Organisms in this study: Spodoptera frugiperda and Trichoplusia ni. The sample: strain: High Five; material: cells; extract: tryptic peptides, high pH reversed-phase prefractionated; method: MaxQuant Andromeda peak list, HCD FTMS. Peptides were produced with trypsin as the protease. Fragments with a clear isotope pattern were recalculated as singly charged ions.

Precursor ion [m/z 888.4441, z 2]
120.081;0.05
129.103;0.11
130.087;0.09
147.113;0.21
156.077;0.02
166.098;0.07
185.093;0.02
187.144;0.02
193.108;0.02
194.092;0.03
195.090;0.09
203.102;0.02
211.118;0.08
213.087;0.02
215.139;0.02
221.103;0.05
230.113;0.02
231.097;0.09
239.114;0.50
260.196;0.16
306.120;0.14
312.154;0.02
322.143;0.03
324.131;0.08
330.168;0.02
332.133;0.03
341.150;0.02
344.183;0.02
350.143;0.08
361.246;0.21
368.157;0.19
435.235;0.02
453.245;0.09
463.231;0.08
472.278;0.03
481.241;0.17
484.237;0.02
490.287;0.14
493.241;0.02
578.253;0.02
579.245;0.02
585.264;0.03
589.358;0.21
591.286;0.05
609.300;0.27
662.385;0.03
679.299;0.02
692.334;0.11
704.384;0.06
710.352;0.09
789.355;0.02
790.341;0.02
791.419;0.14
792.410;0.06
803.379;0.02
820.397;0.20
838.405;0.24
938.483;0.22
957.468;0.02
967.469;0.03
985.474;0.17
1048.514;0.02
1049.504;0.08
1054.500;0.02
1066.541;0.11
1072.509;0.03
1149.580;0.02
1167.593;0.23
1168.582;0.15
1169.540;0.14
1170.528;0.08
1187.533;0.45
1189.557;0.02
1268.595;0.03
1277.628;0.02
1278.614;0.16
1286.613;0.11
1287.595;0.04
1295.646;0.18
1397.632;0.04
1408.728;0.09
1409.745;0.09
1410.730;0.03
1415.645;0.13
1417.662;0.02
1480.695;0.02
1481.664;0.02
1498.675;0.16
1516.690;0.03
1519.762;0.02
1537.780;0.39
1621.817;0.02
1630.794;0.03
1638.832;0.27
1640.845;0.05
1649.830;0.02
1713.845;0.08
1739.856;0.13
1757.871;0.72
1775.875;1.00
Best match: HTELQTQFSDVETLK
Match confidence: high, 99%
Other candidates: none
Modifications: none
Calculated monoisotopic mass: 1774.8737 Da
Error: -0.1 ppm
Share of listed intensity explained: 78%
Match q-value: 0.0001
Protein match: Bystin (LOC113492674, A0A7E5VCQ9)
Location: 146-160
Observed mass: 1774.874 Da
Order taken from the database: none
Fragment matches: 147.113 [y1], 260.196 [y2], 361.246 [y3], 490.287 [y4], 589.358 [y5], 704.384 [y6], 791.419 [y7], 938.483 [y8], 1066.541 [y9], 1167.593 [y10], 1295.646 [y11], 1408.728 [y12], 1537.780 [y13], 1638.832 [y14], 239.114 [b2], 368.157 [b3], 481.241 [b4], 609.300 [b5], 710.352 [b6], 838.405 [b7], 985.474 [b8], 493.241 [b8^2], 1072.509 [b9], 1187.533 [b10], 1286.613 [b11], 1415.645 [b12], 1516.690 [b13], 129.103 [y1-H2O], 130.087 [y1-NH3], 472.278 [y4-H2O], 1049.504 [y9-NH3], 1149.580 [y10-H2O], 1277.628 [y11-H2O], 1278.614 [y11-NH3], 1519.762 [y13-H2O], 1621.817 [y14-NH3], 221.103 [b2-H2O], 350.143 [b3-H2O], 463.231 [b4-H2O], 591.286 [b5-H2O], 692.334 [b6-H2O], 820.397 [b7-H2O], 967.469 [b8-H2O], 484.237 [b8-H2O^2], 1054.500 [b9-H2O], 1169.540 [b10-H2O], 585.264 [b10-H2O^2], 1268.595 [b11-H2O], 1397.632 [b12-H2O], 1498.675 [b13-H2O], 211.118 [a2], 453.245 [a4], 1775.875 [p], 187.144 [int. TL-CO], 203.102 [int. TE-CO], 213.087 [int. TE-H2O], 215.139 [int. TL], 230.113 [int. QT], 231.097 [int. TE], 312.154 [int. VET-H2O], 330.168 [int. VET], 344.183 [int. TEL], 120.081 [Imm-F]